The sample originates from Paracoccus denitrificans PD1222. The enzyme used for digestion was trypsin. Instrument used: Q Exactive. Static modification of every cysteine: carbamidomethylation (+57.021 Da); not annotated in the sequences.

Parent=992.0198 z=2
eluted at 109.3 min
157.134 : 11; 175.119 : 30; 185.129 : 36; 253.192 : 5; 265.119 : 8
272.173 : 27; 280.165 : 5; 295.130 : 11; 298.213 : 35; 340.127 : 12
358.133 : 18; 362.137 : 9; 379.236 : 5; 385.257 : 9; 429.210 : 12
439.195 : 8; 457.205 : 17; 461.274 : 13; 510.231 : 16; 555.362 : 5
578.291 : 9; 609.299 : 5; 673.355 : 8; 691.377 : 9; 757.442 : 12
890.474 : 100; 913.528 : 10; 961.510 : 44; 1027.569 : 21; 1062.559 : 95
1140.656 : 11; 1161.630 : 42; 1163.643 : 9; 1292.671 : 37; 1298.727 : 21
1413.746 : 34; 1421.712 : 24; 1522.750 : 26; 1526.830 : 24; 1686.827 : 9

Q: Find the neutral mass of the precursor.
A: Neutral mass: 1982.025 Da; formula: (m/z − 1.00728) × 2.

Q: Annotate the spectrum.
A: 175.119 = y1 +R | 510.231 = y4 +YGD | 609.299 = y5 +V | 890.474 = y8 +PAL | 961.510 = y9 +A | 1062.559 = y10 +T | 1161.630 = y11 +V | 1292.671 = y12 +M | 1421.712 = y13 +E | 1522.750 = y14 +T | 185.129 = b2 +AL | 298.213 = b3 +L | 461.274 = b4 +Y | 673.355 = b6-H2O | 157.134 = a2 | 265.119 = int. YT | 362.137 = int. TEM

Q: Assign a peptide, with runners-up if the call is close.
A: ALLYTEMVTAPALVYGDR (0.99)

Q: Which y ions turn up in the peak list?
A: y1, y4, y5, y8, y9, y10, y11, y12, y13 and y14.

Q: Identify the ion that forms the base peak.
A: What appears at m/z 890.474 is y8, namely the last 8 residues (PALVYGDR), charge 1+.

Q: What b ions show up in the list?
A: b2, b3 and b4.

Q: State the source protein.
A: tRNA-dihydrouridine(20/20a) synthase (dusA, A1B1X7), residues 33 to 50.